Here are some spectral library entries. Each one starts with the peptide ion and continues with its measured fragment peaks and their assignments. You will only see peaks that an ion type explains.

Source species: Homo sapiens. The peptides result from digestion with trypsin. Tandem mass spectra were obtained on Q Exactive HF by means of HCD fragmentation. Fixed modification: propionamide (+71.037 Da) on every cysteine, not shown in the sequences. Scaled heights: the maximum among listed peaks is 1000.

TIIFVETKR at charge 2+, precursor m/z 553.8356
72.081 (265) imm(V)
74.061 (89) a1
84.045 (93) imm(E-H2O)
84.081 (314) imm(K-NH3)
86.097 (1000) imm(L/I)
101.108 (33) imm(K)
102.055 (81) imm(E)
112.087 (26) imm(R-NH3)
120.081 (125) imm(F)
175.119 (125) y1
187.144 (330) a2
197.128 (22) b2-H2O
215.139 (222) b2
233.165 (52) int(IF-CO)
261.159 (35) int(IF)
404.262 (19) y3
533.304 (29) y4
632.372 (64) y5
779.440 (68) y6
892.528 (42) y7
Reliability: almost certain, 99%

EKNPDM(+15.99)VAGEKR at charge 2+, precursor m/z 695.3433
70.066 (577) imm(P)
72.082 (127) imm(V)
84.045 (140) imm(E-H2O)
84.081 (866) imm(K-NH3)
87.056 (65) imm(N)
102.055 (152) a1
112.087 (70) imm(R-NH3)
175.118 (384) y1
240.134 (1000) b2-H2O
258.145 (270) b2
303.213 (319) y2
354.177 (159) b3-H2O
355.161 (106) b3-NH3
372.187 (424) b3
560.313 (117) y5
566.774 (147) y10(2+)
630.821 (65) y11(2+)
659.387 (91) y6
663.347 (130) prec-CH4SO(2+)
686.341 (200) prec-H2O(2+)
742.422 (105) y7-CH4SO
Reliability: almost certain, 99%

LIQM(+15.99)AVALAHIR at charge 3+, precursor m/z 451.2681
72.081 (301) imm(V)
84.045 (56) imm(Q-NH3)
86.097 (1000) imm(L/I)
101.071 (41) imm(Q)
110.072 (93) imm(H)
143.118 (21) int(AV-CO)
157.134 (13) int(AL-CO)
171.113 (12) int(AV)
175.119 (55) y1
185.128 (12) int(AL)
199.180 (85) a2
227.175 (18) b2
242.150 (23) int(IQ)
251.150 (16) int(HI)
288.203 (16) y2
390.248 (14) y7(2+)
425.264 (16) y3
496.298 (26) y4
609.382 (18) y5
680.419 (36) y6
850.525 (12) y8
Reliability: almost certain, 99%

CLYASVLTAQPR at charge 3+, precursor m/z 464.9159
60.045 (22) imm(S)
70.066 (197) imm(P)
72.081 (453) imm(V)
74.061 (77) imm(T)
84.045 (74) imm(Q-NH3)
86.097 (1000) imm(L/I)
101.071 (59) imm(Q)
136.076 (60) imm(Y)
147.058 (21) a1
175.119 (61) y1
185.165 (81) int(VL-CO)
187.144 (26) int(LT-CO)
197.128 (24) int(LT-H2O)
207.113 (19) int(YA-CO)
213.160 (25) int(VL)
215.138 (49) int(LT)
235.107 (20) int(YA)
255.145 (62) y2-NH3
260.142 (64) a2
272.171 (59) y2
288.137 (33) b2
400.229 (21) y3
451.201 (20) b3
471.268 (49) y4
572.314 (97) y5
685.405 (23) y6
Reliability: almost certain, 99%